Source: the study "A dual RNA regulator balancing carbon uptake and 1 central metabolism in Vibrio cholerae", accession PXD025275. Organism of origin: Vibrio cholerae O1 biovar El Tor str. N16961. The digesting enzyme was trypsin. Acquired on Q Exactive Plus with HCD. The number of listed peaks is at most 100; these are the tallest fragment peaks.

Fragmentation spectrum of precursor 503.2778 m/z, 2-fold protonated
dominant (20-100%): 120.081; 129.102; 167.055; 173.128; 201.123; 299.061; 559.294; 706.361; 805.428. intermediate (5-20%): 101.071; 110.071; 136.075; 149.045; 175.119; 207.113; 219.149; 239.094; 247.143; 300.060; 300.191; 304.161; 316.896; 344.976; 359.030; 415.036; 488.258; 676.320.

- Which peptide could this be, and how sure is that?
  TVVFAQNAR
Estimated probability: 0.99

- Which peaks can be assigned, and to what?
  a2 = 173.13 | y7 = 805.43 | y6 = 706.36 | b2 = 201.12 | y5 = 559.29 | imm. F = 120.08 | imm. Q = 101.07 | int VF-CO = 219.15 | y1 = 175.12 | y4 = 488.26 | b3 = 300.19 | int VF = 247.14